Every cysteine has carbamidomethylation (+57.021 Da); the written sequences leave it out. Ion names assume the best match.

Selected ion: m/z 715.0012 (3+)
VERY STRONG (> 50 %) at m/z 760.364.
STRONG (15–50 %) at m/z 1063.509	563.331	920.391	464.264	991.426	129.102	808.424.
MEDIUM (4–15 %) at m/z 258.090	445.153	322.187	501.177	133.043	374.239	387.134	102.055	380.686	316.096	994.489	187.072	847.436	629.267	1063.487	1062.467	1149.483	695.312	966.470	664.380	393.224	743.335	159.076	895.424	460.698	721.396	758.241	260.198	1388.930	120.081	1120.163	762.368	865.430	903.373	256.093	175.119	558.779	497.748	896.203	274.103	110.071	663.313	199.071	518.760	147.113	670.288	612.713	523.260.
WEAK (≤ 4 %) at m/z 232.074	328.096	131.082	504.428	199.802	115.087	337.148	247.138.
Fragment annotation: 102.055 [imm E], 110.071 [imm H], 131.082 [int TG-CO], 133.043 [imm C(cam)], 159.076 [int TG], 187.072 [int GE], 232.074 [int AC], 256.093 [int SGE-H2O], 258.090 [int CP], 260.198 [y_2], 274.103 [int SGE], 322.187 [b_3], 374.239 [y_3], 380.686 [y_6++], 387.134 [int PCE], 393.224 [b_4], 460.698 [y_7++], 464.264 [b_5], 497.748 [b_11++], 501.177 [int PCEN], 563.331 [b_6], 629.267 [int PCENK], 663.313 [y_5], 664.380 [b_7], 721.396 [b_8], 743.335 [y_6-NH3], 760.364 [y_6], 808.424 [b_9], 847.436 [b_10-H2O], 903.373 [y_7-NH3], 920.391 [y_7], 991.426 [y_8], 994.489 [b_11], 1062.467 [y_9], 1063.509 [b_12-H2O], 1149.483 [y_10]
Interpretation: AIHAAVTGSGESAACPCENKL
Confidence: 99%
Molecular formula: C87H143N27O32S2 | Precursor error: -0.8 ppm | Matched intensity: 75% | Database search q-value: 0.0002 | From protein: Aspartate aminotransferase, cytoplasmic (Got1, Q8IHB4) | Protein positions: 428-448 | Species: Drosophila melanogaster | Residues whose order the peaks leave open: A1-H3, G10-E11, C17-E18, K20-L21

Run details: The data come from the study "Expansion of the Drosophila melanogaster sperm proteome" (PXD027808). Sample from Drosophila melanogaster. Sample conditions: strain: w1118; material: sperm from seminal vesicles; time: 7 days old; medium: cornmeal medium. The proteins had been digested by trypsin. Acquisition was done on Q Exactive.